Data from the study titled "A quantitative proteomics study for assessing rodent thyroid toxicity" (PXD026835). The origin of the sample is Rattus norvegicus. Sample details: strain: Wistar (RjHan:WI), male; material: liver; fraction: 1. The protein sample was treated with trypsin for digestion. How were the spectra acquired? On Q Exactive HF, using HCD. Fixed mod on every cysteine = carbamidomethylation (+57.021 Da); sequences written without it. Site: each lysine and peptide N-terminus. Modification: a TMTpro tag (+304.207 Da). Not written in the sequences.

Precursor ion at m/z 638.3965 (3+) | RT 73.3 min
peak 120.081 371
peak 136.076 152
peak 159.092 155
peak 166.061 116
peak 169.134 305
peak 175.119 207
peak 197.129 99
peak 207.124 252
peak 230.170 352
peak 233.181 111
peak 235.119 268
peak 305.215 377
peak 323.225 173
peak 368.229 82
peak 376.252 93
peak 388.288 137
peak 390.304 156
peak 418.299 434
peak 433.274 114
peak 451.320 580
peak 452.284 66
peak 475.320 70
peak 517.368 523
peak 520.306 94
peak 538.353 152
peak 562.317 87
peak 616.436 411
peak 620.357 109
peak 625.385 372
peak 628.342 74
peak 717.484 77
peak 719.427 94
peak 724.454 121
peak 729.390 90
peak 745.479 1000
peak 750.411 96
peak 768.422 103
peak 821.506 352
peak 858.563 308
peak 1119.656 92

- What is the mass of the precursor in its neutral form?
  Mass (neutral) 1912.168 Da, computed as (m/z − 1.00728) × 3.

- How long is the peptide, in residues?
  It contains 12 residues.

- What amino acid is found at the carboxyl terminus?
  Lysine, i.e. K.

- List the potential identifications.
  1. LVVELPHPVSSK (prob. 0.99)

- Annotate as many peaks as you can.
  int(PV-CO) 169.13
int(PV) 197.13
int(PH-CO) 207.12
int(PH) 235.12
whole tag 305.22
a1 390.30
b1 418.30
y1 451.32
b2 517.37
y2 538.35
b3 616.44
y3 625.39
a4 717.48
y4 724.45
b4 745.48
y5 821.51
b5 858.56

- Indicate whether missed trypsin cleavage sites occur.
  No.

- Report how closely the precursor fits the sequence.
  Calculated m/z 638.3954 implies an error of +1.8 ppm.

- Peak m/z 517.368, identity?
  The ion at m/z 517.368 is b2, corresponding to the first 2 residues (LV), charge 1+.